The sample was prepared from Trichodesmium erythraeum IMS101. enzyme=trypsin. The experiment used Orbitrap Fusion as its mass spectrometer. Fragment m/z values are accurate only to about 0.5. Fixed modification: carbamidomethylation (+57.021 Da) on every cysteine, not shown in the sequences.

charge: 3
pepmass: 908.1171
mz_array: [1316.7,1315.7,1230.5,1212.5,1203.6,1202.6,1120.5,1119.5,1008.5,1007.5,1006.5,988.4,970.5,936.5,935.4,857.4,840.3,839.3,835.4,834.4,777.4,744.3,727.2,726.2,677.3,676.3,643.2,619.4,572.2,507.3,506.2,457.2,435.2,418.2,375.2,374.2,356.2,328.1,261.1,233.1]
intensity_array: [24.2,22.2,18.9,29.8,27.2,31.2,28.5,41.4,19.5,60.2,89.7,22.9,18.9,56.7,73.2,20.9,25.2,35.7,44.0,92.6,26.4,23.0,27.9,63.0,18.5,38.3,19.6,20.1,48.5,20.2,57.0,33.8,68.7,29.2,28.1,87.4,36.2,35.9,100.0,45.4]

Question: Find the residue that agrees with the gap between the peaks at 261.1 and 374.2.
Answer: Here the gap is 113.1, a match for leucine or isoleucine (L/I) with its residue mass of 113.1.

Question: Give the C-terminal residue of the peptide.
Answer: Arginine, i.e. R.

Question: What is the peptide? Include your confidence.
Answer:
  EMLLPDDEDATIIM(ox)IATGTGIAPYR 99%

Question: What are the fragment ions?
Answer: a2 = 233.1; b2 = 261.1; b3 = 374.2; b3 13C = 375.2; y3-NH3 = 418.2; y3 = 435.2; y4 = 506.2; y4 13C = 507.3; y5 = 619.4; y6 = 676.3; y6 13C = 677.3; y7 = 777.4; y8 = 834.4; y8 13C = 835.4; y9 = 935.4; y10-H2O = 988.4; y10 = 1006.5; y10 13C = 1007.5; y11 = 1119.5; y11 13C = 1120.5; b11-H2O = 1212.5; b11 = 1230.5

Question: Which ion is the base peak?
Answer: The ion at m/z 261.1 is b2, corresponding to the first 2 residues (EM), charge 1+.

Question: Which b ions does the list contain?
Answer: b2, b3 and b11.

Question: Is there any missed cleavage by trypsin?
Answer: None present.